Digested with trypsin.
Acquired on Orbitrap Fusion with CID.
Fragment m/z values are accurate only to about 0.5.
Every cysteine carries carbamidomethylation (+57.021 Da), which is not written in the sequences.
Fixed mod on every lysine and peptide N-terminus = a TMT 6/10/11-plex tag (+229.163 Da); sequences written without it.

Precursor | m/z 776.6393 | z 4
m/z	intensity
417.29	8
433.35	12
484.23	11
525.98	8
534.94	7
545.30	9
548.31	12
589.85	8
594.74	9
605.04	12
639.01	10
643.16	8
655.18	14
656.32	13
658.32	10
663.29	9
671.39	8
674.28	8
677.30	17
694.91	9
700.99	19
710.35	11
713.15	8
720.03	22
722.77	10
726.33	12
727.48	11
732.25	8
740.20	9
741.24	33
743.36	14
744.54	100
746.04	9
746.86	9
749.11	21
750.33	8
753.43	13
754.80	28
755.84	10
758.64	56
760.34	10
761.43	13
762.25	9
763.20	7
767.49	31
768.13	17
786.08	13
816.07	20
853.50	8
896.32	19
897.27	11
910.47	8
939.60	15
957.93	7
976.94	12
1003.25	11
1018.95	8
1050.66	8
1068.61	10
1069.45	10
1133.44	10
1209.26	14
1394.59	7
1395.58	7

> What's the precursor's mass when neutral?
The calculation (m/z − 1.00728) × 4 returns 3102.528 Da.

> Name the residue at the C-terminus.
Arginine [R].

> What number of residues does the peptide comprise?
23 residues.

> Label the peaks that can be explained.
y3: 417.29
y4: 545.30
y5: 658.32
y13++: 732.25
y14++: 910.47
y16++: 1018.95
y17+++: 713.15
y18++: 1133.44
b4: 710.35
b6++: 484.23
b7: 1068.61
b7++: 534.94
b9++: 643.16
b13++: 957.93
b7-H2O: 1050.66
b17-H2O+++: 767.49
b21+++ or a6: 939.60

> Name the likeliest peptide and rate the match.
  IHETQETTDKSADDAGCQLQELR (prob. 99%)

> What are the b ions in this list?
b4, b6, b7, b9 and b13.

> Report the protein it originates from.
MORC family CW-type zinc finger protein 3 (MORC3, Q14149), residues 678 to 700.

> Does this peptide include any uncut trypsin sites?
The chain stayed uncut after K10, which makes 1.